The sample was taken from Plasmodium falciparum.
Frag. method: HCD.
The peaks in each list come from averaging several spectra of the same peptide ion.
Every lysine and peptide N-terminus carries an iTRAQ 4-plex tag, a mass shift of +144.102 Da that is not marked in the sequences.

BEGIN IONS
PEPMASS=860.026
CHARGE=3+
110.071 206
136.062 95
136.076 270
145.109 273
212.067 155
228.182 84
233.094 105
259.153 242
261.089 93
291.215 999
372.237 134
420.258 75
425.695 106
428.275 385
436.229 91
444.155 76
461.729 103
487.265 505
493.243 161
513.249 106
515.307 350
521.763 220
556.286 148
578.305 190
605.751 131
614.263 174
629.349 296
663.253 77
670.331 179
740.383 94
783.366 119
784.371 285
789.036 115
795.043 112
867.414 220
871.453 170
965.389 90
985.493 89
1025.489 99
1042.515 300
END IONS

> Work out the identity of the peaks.
291.215 = y1; 428.275 = y2; 515.307 = y3; 629.349 = y4; 871.453 = y6; 436.229 = y6²⁺; 985.493 = y7; 1042.515 = y8; 521.763 = y8²⁺; 578.305 = y9²⁺; 259.153 = b1; 372.237 = b2; 487.265 = b3; 740.383 = y5-NH3; 1025.489 = y8-NH3; 513.249 = y8-NH3²⁺; 556.286 = b4-H3PO4; 670.331 = b5-H3PO4; 784.371 = b6-H3PO4; 965.389 = b7-H3PO4; 110.071 = H immonium; 145.109 = tag ion

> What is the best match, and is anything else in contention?
NIDS[Phospho]NNT[Phospho]MNDLGNNQNSHK (confidence 99%)

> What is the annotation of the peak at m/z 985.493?
Peak m/z 985.493 -> y7: the last 7 residues (NNQNSHK), charge 1+.

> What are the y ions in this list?
y1, y2, y3, y4, y6, y7, y8 and y9.

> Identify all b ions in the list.
b1, b2 and b3.